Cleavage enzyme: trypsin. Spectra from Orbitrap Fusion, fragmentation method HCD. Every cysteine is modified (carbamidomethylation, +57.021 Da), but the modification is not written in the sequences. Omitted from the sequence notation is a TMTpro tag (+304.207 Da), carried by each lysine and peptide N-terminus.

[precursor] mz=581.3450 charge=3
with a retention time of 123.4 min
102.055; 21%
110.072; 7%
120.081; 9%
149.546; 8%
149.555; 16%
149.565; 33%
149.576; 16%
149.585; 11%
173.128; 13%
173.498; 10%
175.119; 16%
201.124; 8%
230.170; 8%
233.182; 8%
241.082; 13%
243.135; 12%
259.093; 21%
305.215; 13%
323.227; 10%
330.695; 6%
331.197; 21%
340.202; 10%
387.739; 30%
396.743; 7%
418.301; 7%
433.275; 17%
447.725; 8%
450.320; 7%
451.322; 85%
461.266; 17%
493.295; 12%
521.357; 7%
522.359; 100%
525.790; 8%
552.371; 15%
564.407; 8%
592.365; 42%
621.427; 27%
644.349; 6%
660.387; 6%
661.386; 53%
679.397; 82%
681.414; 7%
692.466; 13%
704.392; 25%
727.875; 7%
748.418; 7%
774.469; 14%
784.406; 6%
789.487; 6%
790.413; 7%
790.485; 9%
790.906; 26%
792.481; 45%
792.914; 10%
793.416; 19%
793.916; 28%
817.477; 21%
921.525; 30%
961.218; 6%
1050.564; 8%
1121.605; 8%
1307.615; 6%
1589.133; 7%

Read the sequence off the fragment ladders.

The 3+ precursor ion, m/z 581.3450, has neutral mass 1741.013 Da.

y-ion ladder, read starting at the C-terminus, from H2O plus a proton (19.018):
y1 451.322: +432.304 = K(+304.21)
y2 522.359: +71.037 = A
y3 621.427: +99.068 = V
y4 692.466: +71.039 = A
From the last y ion up to MH+: 1049.55 = an unread stretch

b series from the N-terminal end, starting value H+ (1.007):
b2 493.295: +492.288 = perhaps G + M, or S + T, after taking off the terminal +304.21 (order unknown)
b3 592.365: +99.070 = V
b4 679.397: +87.032 = S
b5 792.481: +113.084 = L/I
b6 921.525: +129.044 = E
b7 1050.564: +129.039 = E
b8 1121.605: +71.041 = A
Whole peptide (MH+, less water) minus the last b ion: 602.40 = an unread stretch

Partial sequence: [492.288 Da]VSLEEAVAK. L is written for L/I.

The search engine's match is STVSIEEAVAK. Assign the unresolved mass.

- (tmtpro)-ST: calculated 492.287, observed 492.288
The whole peptide comes to 1741.012 Da, against 1741.013 measured.

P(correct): 99%
Assigned peaks: 102.055 [immonium E] | 173.128 [internal TV-CO] | 201.124 [internal TV] | 241.082 [internal EE-H2O] | 243.135 [internal IE] | 259.093 [internal EE] | 305.215 [whole tag] | 451.322 [y(1)] | 493.295 [b(2)] | 522.359 [y(2)] | 592.365 [b(3)] | 621.427 [y(3)] | 661.386 [b(4)-H2O] | 679.397 [b(4)] | 692.466 [y(4)] | 774.469 [b(5)-H2O] | 792.481 [b(5)] | 921.525 [b(6)] | 1050.564 [b(7)] | 1121.605 [b(8)]